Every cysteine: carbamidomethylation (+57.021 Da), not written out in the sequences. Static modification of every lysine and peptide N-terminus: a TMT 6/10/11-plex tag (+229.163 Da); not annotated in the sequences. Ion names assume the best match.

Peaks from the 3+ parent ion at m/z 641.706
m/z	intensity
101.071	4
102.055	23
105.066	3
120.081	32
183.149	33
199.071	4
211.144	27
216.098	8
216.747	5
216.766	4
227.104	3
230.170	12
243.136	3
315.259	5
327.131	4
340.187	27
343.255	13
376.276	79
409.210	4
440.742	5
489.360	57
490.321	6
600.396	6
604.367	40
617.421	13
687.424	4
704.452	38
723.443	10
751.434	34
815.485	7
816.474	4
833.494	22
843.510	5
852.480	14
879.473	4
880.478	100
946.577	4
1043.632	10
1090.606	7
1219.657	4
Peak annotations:
* 376.276 = y1
* 489.360 = y2
* 617.421 = y3
* 704.452 = y4
* 833.494 = y5
* 946.577 = y6
* 1043.632 = y7
* 343.255 = b1
* 490.321 = b2
* 604.367 = b3
* 751.434 = b4
* 880.478 = b5
* 1090.606 = b7
* 1219.657 = b8
* 600.396 = y3-17
* 687.424 = y4-17
* 815.485 = y5-18
* 816.474 = y5-17
* 315.259 = a1
* 723.443 = a4
* 852.480 = a5
* 183.149 = PL-28 internal
* 211.144 = PL internal
* 216.098 = SQ internal
* 227.104 = EP internal
* 243.136 = LE internal
* 340.187 = EPL internal
* 101.071 = imm. Q
* 102.055 = imm. E
* 120.081 = imm. F
* 230.170 = cleaved tag
Best candidate: IFNFEPLESQIK (99%)
Modifications: only the fixed ones
Calculated mass: 1922.0919 Da
Bonds covered: 11 of 11
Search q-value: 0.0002
From protein: Ubiquitin-like modifier activating enzyme 6 (Uba6, A0ABK0LTY5)
Organism: Rattus norvegicus
Observed mass: 1922.096 Da
Order not shown by the fragments: none

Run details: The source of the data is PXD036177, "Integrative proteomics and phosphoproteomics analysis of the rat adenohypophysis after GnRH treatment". The sample analysed here came from Rattus norvegicus. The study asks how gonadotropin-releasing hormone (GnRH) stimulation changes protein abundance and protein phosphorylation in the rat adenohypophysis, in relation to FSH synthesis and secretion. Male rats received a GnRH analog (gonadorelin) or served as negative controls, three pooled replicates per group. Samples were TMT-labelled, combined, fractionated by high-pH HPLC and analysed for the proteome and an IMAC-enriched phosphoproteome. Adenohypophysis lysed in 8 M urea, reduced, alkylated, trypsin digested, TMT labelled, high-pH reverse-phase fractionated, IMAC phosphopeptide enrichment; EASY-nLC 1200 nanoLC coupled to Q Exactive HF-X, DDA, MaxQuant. Sample details: material: adenohypophysis; multiplexed conditions: negative control and GnRH (gonadorelin) treated. Proteolysis was carried out with trypsin. Tandem mass spectra were obtained by HCD.